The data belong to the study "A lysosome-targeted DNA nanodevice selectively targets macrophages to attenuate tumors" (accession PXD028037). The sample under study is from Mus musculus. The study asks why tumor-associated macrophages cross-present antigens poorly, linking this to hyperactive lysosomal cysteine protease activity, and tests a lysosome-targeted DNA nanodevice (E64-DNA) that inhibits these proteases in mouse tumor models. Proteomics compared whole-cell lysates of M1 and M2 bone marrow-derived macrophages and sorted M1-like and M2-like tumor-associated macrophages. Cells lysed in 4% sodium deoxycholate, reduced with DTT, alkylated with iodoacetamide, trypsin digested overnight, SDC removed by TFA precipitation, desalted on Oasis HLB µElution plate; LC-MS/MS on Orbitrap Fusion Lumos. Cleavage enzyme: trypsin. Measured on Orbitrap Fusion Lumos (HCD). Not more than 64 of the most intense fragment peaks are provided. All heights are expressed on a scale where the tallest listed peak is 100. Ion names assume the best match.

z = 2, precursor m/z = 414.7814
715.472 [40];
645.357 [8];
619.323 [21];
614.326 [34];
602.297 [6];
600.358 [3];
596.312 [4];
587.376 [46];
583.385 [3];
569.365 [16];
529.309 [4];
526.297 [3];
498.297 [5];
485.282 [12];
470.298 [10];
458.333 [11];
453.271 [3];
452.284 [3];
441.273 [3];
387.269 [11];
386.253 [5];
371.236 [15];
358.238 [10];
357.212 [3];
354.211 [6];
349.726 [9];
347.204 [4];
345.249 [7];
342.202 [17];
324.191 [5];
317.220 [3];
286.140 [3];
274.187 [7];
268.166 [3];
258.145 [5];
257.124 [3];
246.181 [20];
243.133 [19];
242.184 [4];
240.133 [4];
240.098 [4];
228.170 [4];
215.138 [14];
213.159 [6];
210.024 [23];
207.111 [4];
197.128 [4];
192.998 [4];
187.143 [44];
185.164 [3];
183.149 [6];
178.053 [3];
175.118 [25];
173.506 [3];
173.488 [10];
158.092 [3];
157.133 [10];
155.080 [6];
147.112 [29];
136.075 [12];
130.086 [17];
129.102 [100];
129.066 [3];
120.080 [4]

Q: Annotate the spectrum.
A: 129.102 is y1-H2O; 130.086 is y1-NH3; 147.112 is y1; 228.170 is y2-H2O; 242.184 is b2; 246.181 is y2; 324.191 is internal-ELV-H2O; 342.202 is internal-ELV; 345.249 is y3; 349.726 is y6-NH3^2; 358.238 is y6^2; 441.273 is internal-ELVV; 458.333 is y4; 470.298 is internal-KELV; 569.365 is y5-H2O; 583.385 is b5; 587.376 is y5; 715.472 is y6

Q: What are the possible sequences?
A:
1) IKELVVK, very high, 99%

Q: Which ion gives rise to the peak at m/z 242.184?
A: Ion: b2. m/z: 242.184. Corresponds to the first 2 residues (IK), charge 1+.